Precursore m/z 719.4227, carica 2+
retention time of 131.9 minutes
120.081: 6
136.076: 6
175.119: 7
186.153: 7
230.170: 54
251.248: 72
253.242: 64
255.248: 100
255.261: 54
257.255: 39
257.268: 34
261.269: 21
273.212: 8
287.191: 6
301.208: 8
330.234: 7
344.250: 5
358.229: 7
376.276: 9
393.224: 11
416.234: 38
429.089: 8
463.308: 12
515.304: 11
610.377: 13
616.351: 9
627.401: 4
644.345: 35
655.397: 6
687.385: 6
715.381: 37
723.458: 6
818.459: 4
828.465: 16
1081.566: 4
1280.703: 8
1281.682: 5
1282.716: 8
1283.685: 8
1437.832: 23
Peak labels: 230.170 cleaved tag; 416.234 b2; 715.381 b5; 644.345 b4; 1437.832 prec; 828.465 b6; 610.377 y3; 463.308 y2; 515.304 b3; 376.276 y1; 616.351 a4; 273.212 a1; 301.208 b1; 687.385 a5; 120.081 immonium F; 723.458 y4
Suggested sequence: (+229.16)-ADVEAIFSK(+229.16)
Confidence in the match: secure
Elemental formula: C60[13C]8H110N12[15N]2O19
Calculated mass: 1436.8281 Da
Precursor neutral mass: 1436.831 Da

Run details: The specimen is from Cyprinodon variegatus. Conditions of this sample: run type: fraction series; material: liver; sex: male; TMT mix: 5 ethinyl estradiol 100 ng/L pools and 5 solvent control (DMSO) pools; time: 7 days exposure. Digest: trypsin. Acquisition instrument: LTQ Orbitrap Elite.